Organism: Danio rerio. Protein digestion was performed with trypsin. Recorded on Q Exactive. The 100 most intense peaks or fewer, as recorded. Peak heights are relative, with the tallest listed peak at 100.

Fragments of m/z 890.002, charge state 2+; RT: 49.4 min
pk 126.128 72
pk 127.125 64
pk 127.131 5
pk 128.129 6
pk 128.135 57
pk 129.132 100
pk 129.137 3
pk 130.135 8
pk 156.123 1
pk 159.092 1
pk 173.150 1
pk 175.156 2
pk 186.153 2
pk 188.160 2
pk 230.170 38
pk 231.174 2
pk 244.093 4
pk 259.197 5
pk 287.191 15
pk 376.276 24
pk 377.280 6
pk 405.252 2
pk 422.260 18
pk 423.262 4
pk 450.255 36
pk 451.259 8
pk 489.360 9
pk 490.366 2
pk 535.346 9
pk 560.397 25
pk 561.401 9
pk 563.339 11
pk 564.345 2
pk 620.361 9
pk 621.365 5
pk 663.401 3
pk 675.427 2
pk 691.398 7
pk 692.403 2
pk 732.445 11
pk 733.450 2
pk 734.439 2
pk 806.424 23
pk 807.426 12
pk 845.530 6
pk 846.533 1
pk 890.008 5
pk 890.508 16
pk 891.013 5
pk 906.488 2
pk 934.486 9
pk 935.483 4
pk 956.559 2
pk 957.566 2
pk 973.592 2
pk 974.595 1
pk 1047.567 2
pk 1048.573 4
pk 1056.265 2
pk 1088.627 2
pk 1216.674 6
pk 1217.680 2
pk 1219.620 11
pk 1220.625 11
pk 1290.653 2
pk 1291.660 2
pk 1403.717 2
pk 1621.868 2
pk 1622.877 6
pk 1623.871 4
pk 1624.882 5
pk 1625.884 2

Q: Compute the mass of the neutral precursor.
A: The m/z less the proton mass (1.00728), all multiplied by 2, is 1777.989 Da.

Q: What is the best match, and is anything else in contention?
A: [TMT6plex]-GYIGADQLGDALK[TMT6plex]
How sure: 99%
Not ruled out: none found

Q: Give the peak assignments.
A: 376.276 -> y1+, 489.360 -> y2+, 560.397 -> y3+, 675.427 -> y4+, 732.445 -> y5+, 845.530 -> y6+, 973.592 -> y7+, 1216.674 -> y10+, 287.191 -> b1+, 450.255 -> b2+, 563.339 -> b3+, 620.361 -> b4+, 691.398 -> b5+, 806.424 -> b6+, 934.486 -> b7+, 1047.567 -> b8+, 1219.620 -> b10+, 1290.653 -> b11+, 956.559 -> y7-NH3+, 259.197 -> a1+, 422.260 -> a2+, 535.346 -> a3+, 663.401 -> a5+, 906.488 -> a7+, 890.008 -> p++, 244.093 -> int DQ, 230.170 -> cleaved tag, 126.128 -> tag reporter, 127.125 -> tag reporter, 127.131 -> tag reporter, 128.129 -> tag reporter, 128.135 -> tag reporter, 129.132 -> tag reporter, 129.137 -> tag reporter, 130.135 -> tag reporter, 231.174 -> cleaved tag isotope, 377.280 -> y1+ isotope, 423.262 -> a2+ isotope, 451.259 -> b2+ isotope, 490.366 -> y2+ isotope, 561.401 -> y3+ isotope, 564.345 -> b3+ isotope, 621.365 -> b4+ isotope, 692.403 -> b5+ isotope, 733.450 -> y5+ isotope, 807.426 -> b6+ isotope, 846.533 -> y6+ isotope, 935.483 -> b7+ isotope, 957.566 -> y7-NH3+ isotope, 974.595 -> y7+ isotope, 1217.680 -> y10+ isotope, 1220.625 -> b10+ isotope, 1291.660 -> b11+ isotope

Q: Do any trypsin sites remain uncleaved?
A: Count: 0.

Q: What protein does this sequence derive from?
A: Malate dehydrogenase (mdh2, Q7T334), residues 78 to 90.

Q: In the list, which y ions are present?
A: y1, y2, y3, y4, y5, y6, y7 and y10.